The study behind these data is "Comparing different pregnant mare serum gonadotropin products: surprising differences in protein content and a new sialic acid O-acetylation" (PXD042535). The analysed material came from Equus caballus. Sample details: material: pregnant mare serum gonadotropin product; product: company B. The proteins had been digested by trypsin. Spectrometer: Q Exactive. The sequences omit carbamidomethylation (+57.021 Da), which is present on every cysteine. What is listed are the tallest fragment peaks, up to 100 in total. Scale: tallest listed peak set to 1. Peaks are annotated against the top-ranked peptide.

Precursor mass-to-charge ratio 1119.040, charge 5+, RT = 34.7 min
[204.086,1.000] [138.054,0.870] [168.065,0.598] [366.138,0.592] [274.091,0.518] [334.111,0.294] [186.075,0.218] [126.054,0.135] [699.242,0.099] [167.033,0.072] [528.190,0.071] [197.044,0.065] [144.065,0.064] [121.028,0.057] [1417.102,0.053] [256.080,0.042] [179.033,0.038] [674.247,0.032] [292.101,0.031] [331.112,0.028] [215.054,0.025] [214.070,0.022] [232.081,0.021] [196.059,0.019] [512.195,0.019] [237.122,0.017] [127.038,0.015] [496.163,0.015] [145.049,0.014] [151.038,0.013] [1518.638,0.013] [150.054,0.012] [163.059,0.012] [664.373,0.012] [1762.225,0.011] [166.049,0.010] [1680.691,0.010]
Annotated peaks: nothing assigned
Suggested sequence: not identified